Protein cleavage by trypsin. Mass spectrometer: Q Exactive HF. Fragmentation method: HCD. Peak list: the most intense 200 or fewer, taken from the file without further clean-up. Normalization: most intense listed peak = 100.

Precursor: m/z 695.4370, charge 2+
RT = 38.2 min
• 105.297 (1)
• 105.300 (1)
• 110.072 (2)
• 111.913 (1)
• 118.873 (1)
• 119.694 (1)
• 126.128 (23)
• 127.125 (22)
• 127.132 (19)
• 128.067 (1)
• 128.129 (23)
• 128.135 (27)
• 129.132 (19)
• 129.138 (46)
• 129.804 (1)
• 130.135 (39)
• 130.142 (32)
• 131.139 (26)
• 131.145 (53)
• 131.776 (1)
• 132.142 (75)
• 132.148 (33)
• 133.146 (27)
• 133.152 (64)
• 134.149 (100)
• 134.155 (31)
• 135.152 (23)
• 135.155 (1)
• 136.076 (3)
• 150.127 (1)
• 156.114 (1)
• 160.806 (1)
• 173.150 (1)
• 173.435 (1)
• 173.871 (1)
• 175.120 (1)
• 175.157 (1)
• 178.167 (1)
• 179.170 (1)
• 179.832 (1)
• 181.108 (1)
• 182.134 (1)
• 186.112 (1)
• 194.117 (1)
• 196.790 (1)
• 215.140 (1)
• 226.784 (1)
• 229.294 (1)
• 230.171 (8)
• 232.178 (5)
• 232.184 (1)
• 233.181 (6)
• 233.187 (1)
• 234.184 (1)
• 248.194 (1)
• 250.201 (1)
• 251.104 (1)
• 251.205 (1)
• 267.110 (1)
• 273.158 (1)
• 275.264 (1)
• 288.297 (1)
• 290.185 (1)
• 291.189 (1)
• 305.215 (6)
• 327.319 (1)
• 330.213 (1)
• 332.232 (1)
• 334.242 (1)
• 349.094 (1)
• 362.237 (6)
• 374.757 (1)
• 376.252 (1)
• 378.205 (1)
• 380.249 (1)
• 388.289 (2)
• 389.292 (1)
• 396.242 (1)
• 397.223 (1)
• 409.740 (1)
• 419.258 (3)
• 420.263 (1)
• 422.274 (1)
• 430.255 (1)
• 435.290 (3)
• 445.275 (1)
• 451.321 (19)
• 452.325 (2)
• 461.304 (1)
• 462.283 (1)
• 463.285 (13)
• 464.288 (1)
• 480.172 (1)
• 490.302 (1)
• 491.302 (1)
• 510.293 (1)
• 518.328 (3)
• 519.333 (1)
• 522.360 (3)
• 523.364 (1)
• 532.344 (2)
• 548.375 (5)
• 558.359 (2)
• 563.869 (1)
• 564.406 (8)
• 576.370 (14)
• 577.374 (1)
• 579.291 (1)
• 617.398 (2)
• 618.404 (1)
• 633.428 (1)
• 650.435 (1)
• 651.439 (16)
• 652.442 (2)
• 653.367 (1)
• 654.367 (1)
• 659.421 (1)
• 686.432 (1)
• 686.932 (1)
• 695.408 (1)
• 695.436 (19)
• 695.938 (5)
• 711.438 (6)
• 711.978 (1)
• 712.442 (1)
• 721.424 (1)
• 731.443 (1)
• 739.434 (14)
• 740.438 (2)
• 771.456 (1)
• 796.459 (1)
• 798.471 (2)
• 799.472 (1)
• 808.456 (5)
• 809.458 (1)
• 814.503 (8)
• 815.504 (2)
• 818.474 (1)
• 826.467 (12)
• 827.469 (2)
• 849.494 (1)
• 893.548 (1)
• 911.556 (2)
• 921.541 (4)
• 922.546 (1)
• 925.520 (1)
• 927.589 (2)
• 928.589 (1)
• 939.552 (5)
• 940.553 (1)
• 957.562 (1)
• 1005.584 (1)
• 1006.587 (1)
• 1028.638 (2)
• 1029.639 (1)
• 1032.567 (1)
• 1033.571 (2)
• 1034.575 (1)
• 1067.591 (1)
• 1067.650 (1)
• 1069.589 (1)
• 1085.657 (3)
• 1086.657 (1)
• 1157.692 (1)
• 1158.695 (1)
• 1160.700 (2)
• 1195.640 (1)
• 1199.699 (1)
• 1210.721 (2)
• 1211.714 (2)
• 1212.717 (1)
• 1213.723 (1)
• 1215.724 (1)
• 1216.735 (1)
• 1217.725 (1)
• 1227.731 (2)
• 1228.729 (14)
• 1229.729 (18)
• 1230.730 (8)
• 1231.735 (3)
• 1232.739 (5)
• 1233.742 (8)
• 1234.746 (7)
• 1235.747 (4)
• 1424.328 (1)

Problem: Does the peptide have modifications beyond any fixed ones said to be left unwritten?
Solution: Yes - a TMTpro tag on the N-terminus and a TMTpro tag on K7.

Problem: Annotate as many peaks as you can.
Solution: 451.321 = y1, 564.406 = y2, 651.439 = y3, 814.503 = y4, 927.589 = y5, 1028.638 = y6, 362.237 = b1, 463.285 = b2, 576.370 = b3, 739.434 = b4, 826.467 = b5, 939.552 = b6, 633.428 = y3-H2O, 445.275 = b2-H2O, 558.359 = b3-H2O, 721.424 = b4-H2O, 808.456 = b5-H2O, 921.541 = b6-H2O, 334.242 = a1, 435.290 = a2, 548.375 = a3, 711.438 = a4, 798.471 = a5, 911.556 = a6, 686.432 = parent-H2O++, 695.436 = parent++, 215.140 = internal-TL, 251.104 = internal-YS, 378.205 = internal-TLY, 136.076 = Imm-Y, 305.215 = tag ion, 126.128 = tag reporter, 127.125 = tag reporter, 127.132 = tag reporter, 128.129 = tag reporter, 128.135 = tag reporter, 129.132 = tag reporter, 129.138 = tag reporter, 130.135 = tag reporter, 130.142 = tag reporter, 131.139 = tag reporter, 131.145 = tag reporter, 132.142 = tag reporter, 132.148 = tag reporter, 133.146 = tag reporter, 133.152 = tag reporter, 134.149 = tag reporter, 134.155 = tag reporter, 135.152 = tag reporter, 135.155 = tag reporter, 452.325 = y1 13C, 464.288 = b2 13C, 577.374 = b3 13C, 652.442 = y3 13C, 686.932 = parent-H2O++ 13C, 695.938 = parent++ 13C, 712.442 = a4 13C, 740.438 = b4 13C, 799.472 = a5 13C, 809.458 = b5-H2O 13C, 815.504 = y4 13C, 827.469 = b5 13C, 922.546 = b6-H2O 13C, 928.589 = y5 13C, 940.553 = b6 13C, 1029.639 = y6 13C

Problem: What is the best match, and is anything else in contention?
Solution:
1. (+304.21)-GTLYSLK(+304.21) (0.99)

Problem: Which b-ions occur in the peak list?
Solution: b1, b2, b3, b4, b5 and b6.